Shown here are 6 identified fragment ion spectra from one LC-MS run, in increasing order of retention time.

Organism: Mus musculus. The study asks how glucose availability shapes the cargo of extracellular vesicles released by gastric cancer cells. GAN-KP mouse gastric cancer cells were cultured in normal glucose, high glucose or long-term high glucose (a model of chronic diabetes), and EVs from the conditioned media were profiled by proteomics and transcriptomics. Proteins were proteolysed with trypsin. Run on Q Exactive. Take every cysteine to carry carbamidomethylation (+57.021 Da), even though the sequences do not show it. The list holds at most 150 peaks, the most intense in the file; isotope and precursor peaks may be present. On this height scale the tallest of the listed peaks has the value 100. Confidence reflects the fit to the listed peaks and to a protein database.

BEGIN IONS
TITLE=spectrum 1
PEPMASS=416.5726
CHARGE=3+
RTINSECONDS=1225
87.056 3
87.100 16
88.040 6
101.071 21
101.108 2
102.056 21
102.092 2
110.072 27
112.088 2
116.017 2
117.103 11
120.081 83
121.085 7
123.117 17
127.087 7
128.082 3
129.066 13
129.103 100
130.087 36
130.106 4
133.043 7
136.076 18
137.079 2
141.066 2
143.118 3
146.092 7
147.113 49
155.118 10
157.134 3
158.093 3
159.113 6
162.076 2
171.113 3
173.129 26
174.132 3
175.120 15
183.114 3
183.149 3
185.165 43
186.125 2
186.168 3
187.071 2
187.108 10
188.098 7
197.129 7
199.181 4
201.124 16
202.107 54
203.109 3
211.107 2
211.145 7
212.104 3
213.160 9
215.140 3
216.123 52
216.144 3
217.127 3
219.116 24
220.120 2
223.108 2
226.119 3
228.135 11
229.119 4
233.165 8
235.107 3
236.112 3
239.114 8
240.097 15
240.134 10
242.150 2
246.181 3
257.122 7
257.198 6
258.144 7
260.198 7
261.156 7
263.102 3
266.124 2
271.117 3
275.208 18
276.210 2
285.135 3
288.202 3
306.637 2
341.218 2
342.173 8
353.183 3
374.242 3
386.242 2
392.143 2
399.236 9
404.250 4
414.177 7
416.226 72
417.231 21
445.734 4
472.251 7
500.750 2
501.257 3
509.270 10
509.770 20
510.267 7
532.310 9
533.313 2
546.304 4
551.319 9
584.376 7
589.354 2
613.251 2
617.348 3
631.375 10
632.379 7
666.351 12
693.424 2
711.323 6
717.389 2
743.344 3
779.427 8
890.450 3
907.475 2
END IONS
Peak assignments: y1 +K 147.11 | y2 +K 275.21 | y3 +E 404.25 | y4 +F 551.32 | y5 +D 666.35 | y6 +L 779.43 | b2 +IV 213.16 | b3 +Q 341.22 | y1-18 129.10 | y1-17 130.09 | y2-18 257.20 | y3-18 386.24 | y7-17(2+) 445.73 | y8-18(2+) 509.27 | a2 185.17 | DFE internal 392.14 | D immonium 88.04 | Q immonium 101.07 | K immonium 101.11 | E immonium 102.06 | F immonium 120.08 | F immonium+i 121.09 | y1-18+i 130.11 | a2+i 186.17 | y2+i 276.21
Possible peptides:
  IVQQLDFEKK: confident, 99%
Formula: C57H94N14O17 | Error: +3.1 ppm | Stretches of unproven order: I1-V2

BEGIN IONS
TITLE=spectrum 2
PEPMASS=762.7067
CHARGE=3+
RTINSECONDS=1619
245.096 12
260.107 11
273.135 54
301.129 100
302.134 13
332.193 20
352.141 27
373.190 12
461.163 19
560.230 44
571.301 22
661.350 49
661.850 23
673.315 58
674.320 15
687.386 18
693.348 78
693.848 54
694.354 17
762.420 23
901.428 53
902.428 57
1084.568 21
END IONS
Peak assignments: y3 +GQK 332.19 | y6 +NQL 687.39 | y10 1084.57 | y11(2+) +G 571.30 | y13(2+) +PM[+15.9949] 693.35 | b2 +HY 301.13 | b3 +C 461.16 | b4 +V 560.23 | b5 +I 673.32 | b7 +LD 901.43 | y13-64(2+) 661.35 | a2 273.14 | PM[+15.9949] internal 245.10 | CV internal 260.11 | CVI internal 373.19 | b2+i 302.13 | y13-64(2+)+i 661.85 | b5+i 674.32 | y13(2+)+i 693.85 | y13(2+)+2i 694.35 | b7+i 902.43
Possible peptides:
  HYCVILDPM[+15.9949]GPDGKNQLGQK: probable, 90%
Formula: C98H156N28O31S2 | Error: +2.2 ppm | Stretches of unproven order: H1-Y2, L6-D7, P8-M9, P11-K14, N15-L17, G18-K20

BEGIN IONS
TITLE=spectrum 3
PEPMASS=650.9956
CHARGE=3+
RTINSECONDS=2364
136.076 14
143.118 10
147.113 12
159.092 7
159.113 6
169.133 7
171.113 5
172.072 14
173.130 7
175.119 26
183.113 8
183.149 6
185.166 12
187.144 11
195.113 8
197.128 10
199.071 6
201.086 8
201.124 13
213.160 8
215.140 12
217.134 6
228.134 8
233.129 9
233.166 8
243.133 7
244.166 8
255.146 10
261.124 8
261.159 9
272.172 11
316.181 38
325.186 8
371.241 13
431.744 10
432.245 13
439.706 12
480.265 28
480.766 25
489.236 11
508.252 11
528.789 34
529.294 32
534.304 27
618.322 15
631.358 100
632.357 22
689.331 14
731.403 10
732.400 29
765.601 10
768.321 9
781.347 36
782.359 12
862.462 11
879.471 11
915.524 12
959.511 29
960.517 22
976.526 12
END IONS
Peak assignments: y1 +R 175.12 | y2 +P 272.17 | y3 +V 371.24 | y4 +Y 534.30 | y5 +P 631.36 | y5(2+) 316.18 | y6 +T 732.40 | y7 +F 879.47 | y8 +P 976.53 | b8 781.35 | b9(2+) +P 439.71 | y2-17 255.15 | y8-17 959.51 | VP-28 internal 169.13 | PP internal 195.11 | VP internal 197.13 | EA internal 201.09 | PY-28 internal 233.13 | PY internal 261.12 | Y immonium 136.08 | y5+i 632.36 | y8-17+i 960.52
Possible peptides:
  GSEAEAHVPPPFTPYVPR: confident, 99%
Formula: C90H131N23O26 | Error: +0.7 ppm | Stretches of unproven order: G1-V8

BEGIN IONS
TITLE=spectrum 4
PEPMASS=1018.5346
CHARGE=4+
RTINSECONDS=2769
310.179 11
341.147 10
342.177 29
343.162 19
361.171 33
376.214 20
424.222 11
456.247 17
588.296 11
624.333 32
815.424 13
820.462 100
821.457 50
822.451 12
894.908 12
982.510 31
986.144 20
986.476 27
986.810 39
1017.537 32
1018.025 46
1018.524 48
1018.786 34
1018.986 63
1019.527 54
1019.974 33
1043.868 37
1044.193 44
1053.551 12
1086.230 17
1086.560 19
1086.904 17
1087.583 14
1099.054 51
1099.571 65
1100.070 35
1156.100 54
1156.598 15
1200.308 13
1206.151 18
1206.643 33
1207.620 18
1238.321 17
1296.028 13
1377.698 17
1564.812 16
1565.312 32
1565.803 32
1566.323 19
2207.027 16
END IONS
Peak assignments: y2 +YK 310.18 | y3 +N 424.22 | y5 +SI 624.33 | y7 +PV 820.46 | y21(2+) 1099.05 | y23(2+) +TL 1206.15 | y30(2+) 1564.81 | y31(3+) +K 1086.23 | b4 361.17 | b6 +IN 588.30 | b8 +NI 815.42 | b4-18 343.16 | b5-18 456.25 | precursor(4+) 1018.52 | PGAD internal 341.15 | INN internal 342.18 | y31(3+)+i 1086.56 | y31(3+)+2i 1086.90 | y23(2+)+i 1206.64 | y30(2+)+i 1565.31 | y30(2+)+2i 1565.80
Possible peptides:
  STATINNIKPGADYTITLYAVTGRGDSPASSKPVSINYK: probable, 90%
Formula: C179H288N48O60 | Error: +3.3 ppm | Stretches of unproven order: S1-T4, I5-N6, N7-I8, P10-I16, T17-L18, Y19-K32, P33-V34, S35-I36, Y38-K39

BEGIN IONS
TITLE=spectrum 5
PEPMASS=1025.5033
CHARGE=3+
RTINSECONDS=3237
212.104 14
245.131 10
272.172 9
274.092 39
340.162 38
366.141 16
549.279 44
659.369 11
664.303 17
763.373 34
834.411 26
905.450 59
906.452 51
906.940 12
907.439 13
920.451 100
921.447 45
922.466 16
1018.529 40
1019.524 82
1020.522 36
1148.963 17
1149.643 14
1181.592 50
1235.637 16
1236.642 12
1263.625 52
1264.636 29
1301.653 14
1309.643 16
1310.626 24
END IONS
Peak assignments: y2 +PR 272.17 | y4 +YN 549.28 | y5 +D 664.30 | y6 +V 763.37 | y7 +A 834.41 | y8 +A 905.45 | y9 +I 1018.53 | y10 +Y 1181.59 | y11 +Q 1309.64 | b8 920.45 | b9 +V 1019.52 | b11 +PF 1263.63 | a11 1235.64 | PN internal 212.10 | PF internal 245.13 | PNQ internal 340.16 | y8+i 906.45 | b8+i 921.45 | b9+i 1020.52 | a11+i 1236.64 | b11+i 1264.64
Possible peptides:
  LSRGEYVDVPFPNQYQYIAAVDYNPR: probable, 90%
Formula: C141H204N36O42 | Error: -1.7 ppm | Stretches of unproven order: L1-D8, P10-F11, P12-Y15, Y23-N24, P25-R26

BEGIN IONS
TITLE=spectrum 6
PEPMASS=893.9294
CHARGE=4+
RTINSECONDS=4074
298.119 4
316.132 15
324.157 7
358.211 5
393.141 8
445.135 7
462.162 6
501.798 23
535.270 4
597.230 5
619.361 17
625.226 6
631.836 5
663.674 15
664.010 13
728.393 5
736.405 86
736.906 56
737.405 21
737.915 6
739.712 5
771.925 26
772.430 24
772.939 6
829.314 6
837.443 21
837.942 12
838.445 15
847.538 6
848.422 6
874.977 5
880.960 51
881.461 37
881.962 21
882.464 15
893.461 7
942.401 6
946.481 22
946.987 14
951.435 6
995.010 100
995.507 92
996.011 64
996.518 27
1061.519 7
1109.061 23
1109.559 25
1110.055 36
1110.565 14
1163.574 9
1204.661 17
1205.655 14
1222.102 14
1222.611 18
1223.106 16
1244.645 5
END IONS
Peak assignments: y5 619.36 | y8(2+) +NIR 501.80 | y13(2+) 736.41 | y14(2+) +A 771.93 | y15(2+) +M 837.44 | y16(2+) +S 880.96 | y17(2+) +M 946.48 | y18(2+) +P 995.01 | y18(3+) 663.67 | y20(2+) +PM 1109.06 | y20(3+) 739.71 | y22(2+) +PE 1222.10 | b3 +NDY 393.14 | b6 +SYW 829.31 | b7 +L 942.40 | y3-17 358.21 | y11-17 1244.65 | b4-18 462.16 | b5-18 625.23 | PMS internal 316.13 | PEP internal 324.16 | y18(3+)+i 664.01 | y13(2+)+i 736.91 | y13(2+)+2i 737.41 | y14(2+)+i 772.43 | y14(2+)+2i 772.94 | y15(2+)+i 837.94 | y15(2+)+2i 838.45 | y16(2+)+i 881.46 | y16(2+)+2i 881.96 | y16(2+)+3i 882.46 | y17(2+)+i 946.99 | y18(2+)+i 995.51 | y18(2+)+2i 996.01 | y18(2+)+3i 996.52 | y20(2+)+i 1109.56 | y20(2+)+2i 1110.06 | y20(2+)+3i 1110.57 | y22(2+)+i 1222.61 | y22(2+)+2i 1223.11
Possible peptides:
  NDYSYWLSTPEPMPMSMAPISGDNIRPFISR: probable, 90%
Formula: C159H238N40O48S3 | Error: +8.7 ppm | Stretches of unproven order: N1-Y3, S4-W6, S8-T9, P10-E11, P12-M13, P19-D23, N24-R26, P27-R31